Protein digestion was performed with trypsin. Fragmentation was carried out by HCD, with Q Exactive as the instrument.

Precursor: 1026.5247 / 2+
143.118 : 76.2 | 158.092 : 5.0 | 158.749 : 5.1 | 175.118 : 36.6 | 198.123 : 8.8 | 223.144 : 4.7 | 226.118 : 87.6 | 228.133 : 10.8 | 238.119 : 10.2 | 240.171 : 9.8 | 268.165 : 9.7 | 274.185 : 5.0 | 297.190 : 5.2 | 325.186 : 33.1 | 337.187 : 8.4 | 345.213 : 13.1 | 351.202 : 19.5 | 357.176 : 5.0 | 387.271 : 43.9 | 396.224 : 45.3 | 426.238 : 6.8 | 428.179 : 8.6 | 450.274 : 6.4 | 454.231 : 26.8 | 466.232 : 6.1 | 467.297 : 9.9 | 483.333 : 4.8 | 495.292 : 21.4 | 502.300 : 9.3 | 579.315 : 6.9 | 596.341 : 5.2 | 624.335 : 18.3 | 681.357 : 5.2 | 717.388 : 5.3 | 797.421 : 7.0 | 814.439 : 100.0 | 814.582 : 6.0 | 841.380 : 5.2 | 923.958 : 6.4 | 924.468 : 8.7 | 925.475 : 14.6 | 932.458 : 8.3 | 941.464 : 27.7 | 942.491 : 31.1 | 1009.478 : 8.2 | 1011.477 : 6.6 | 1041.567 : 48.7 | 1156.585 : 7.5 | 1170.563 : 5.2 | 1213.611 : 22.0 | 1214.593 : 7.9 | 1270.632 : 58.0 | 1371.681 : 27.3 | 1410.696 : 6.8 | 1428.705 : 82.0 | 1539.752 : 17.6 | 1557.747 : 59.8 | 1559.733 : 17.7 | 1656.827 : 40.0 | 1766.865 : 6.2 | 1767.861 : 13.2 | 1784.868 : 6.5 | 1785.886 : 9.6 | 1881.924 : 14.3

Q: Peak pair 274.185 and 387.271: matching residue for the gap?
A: Gap: 113.086 | Match: leucine or isoleucine (L/I) | Residue mass: 113.084

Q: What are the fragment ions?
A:
- y1 +R, 175.118
- y2 +V, 274.185
- y3 +L, 387.271
- y4 +D, 502.300
- y6 +SQ, 717.388
- y7 +P, 814.439
- y8 +Q, 942.491
- y9 +V, 1041.567
- y10 +D, 1156.585
- y11 +G, 1213.611
- y12 +G, 1270.632
- y13 +T, 1371.681
- y14 +G, 1428.705
- y15 +E, 1557.747
- y16 +V, 1656.827
- y17 +Q, 1784.868
- y18 +P, 1881.924
- y18^2, 941.464
- b2 +[Carbamidomethyl]-LP, 268.165
- b3 +Q, 396.224
- b4 +V, 495.292
- b5 +E, 624.335
- b6 +G, 681.357
- b10, 1011.477
- y1-NH3, 158.092
- y7-NH3, 797.421
- y8-NH3, 925.475
- y14-H2O, 1410.696
- y15-H2O, 1539.752
- y17-H2O, 1766.865
- y17-NH3, 1767.861
- y18-H2O^2, 932.458
- a1, 143.118
- a2, 240.171
- a4, 467.297
- a5, 596.341
- int. PQ-CO, 198.123
- int. PQ, 226.118
- int. QV, 228.133
- int. PQV, 325.186
- int. QVE, 357.176
- int. PSQD, 428.179
- int. PQVE, 454.231

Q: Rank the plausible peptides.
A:
- [Carbamidomethyl]-LPQVEGTGGDVQPSQDLVR | 0.85

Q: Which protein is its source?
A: Chaperone protein ClpB (clpB, P63285), residues 71 to 89.

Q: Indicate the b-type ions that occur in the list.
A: b2, b3, b4, b5, b6 and b10.